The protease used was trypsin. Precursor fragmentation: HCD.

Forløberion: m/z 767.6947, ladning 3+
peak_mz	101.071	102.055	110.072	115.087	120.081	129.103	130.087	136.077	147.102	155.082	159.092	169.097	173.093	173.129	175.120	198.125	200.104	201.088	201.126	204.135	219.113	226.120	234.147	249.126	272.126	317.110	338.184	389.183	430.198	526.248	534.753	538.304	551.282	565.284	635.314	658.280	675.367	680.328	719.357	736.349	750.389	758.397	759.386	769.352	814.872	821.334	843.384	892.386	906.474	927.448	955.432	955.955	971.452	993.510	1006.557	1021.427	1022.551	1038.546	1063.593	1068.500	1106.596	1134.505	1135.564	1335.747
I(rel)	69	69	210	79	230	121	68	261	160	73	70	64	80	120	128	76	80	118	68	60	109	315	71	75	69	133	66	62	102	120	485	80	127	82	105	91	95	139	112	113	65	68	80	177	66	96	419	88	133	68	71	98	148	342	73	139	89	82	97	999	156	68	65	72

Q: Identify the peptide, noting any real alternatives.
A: AEAEQEYAELVPQYETTSSR
Probability correct: 99%

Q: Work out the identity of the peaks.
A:
Imm-Q 101.071
Imm-E 102.055
Imm-Y 136.077
a2 173.093
y1 175.120
int PQ-CO 198.125
b2 201.088
int PQ 226.120
b3 272.126
int PQY 389.183
y9-NH3(2+) 526.248
y9(2+) 534.753
y5 551.282
b6 658.280
y6 680.328
b7 821.334
y7 843.384
b8 892.386
y8 971.452
b9 1021.427
y9 1068.500
b10 1134.505

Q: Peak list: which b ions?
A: b2, b3, b6, b7, b8, b9 and b10.